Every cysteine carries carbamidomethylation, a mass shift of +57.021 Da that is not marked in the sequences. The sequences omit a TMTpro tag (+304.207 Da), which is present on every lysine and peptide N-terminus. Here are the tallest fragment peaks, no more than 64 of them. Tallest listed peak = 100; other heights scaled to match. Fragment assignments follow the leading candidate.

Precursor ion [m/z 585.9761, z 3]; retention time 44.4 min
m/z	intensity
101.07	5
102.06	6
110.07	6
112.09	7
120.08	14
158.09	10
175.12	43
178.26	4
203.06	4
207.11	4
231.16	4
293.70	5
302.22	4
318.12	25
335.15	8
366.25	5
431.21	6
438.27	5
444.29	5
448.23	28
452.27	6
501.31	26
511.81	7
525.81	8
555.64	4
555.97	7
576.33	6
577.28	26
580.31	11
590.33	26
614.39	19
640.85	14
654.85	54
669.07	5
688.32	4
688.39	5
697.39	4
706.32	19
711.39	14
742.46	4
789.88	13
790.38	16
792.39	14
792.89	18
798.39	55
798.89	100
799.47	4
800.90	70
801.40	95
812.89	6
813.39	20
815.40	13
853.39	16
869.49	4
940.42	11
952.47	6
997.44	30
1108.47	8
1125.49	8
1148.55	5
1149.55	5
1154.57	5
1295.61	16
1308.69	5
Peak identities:
175.12,y1
335.15,y2
448.23,y3
577.28,y4
706.32,y5
853.39,y6
940.42,y7
997.44,y8
1125.49,y9
1295.61,y11
231.16,b1^2
452.27,b6^2
525.81,b7^2
590.33,b8^2
1308.69,b9
654.85,b9^2
711.39,b10^2
158.09,y1-NH3
318.12,y2-NH3
431.21,y3-NH3
1108.47,y9-NH3
501.31,b2-NH3
614.39,b3-NH3
742.46,b4-NH3
799.47,b5-NH3
580.31,precursor-NH3^3
101.07,imm. Q
102.06,imm. E
112.09,imm. R-NH3
120.08,imm. F
Plausible peptides:
1. RGLQGSFEELCR: very high
Molecular formula: C68[13C]7H123N21[15N]2O23S
Precursor mass error: +0.4 ppm
Intensity explained: 46%
Bond coverage: 10 of 11
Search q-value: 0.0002

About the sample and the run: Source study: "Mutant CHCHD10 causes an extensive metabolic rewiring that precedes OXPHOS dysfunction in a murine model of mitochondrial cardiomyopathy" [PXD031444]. This sample is of Mus musculus origin. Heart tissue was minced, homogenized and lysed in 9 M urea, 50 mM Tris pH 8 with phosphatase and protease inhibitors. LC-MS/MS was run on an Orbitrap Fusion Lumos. Conditions of this sample: material: heart. The proteins underwent trypsin digestion. Fragment spectra were generated by HCD and measured on Orbitrap Fusion Lumos.